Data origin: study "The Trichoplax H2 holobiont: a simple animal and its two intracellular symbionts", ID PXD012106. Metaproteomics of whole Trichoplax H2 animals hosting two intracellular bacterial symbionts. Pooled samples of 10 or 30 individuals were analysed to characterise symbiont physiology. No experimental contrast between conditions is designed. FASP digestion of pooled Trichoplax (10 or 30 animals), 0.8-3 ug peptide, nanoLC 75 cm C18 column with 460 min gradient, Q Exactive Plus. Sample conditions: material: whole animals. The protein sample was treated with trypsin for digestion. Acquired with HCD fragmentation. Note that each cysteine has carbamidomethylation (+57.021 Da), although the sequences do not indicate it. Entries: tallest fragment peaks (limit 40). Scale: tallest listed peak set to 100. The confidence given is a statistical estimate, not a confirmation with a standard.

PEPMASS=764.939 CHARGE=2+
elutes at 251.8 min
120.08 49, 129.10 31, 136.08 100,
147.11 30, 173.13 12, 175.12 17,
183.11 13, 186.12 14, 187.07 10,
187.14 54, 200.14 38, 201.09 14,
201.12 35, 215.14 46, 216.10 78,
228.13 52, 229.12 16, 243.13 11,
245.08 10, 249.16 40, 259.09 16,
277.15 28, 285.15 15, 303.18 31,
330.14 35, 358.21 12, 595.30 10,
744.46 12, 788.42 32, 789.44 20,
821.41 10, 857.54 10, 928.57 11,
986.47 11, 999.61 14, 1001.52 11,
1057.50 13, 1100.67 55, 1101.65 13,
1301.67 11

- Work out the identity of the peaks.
  y1 147.11, y7 744.46, y8 857.54, y9 928.57, y10 999.61, y11 1100.67, b2 216.10, b3 330.14, y1-H2O 129.10

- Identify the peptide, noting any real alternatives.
  SQNVTAALSIANIVK
P(correct): 99%

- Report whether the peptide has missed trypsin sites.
  Missed sites: 0.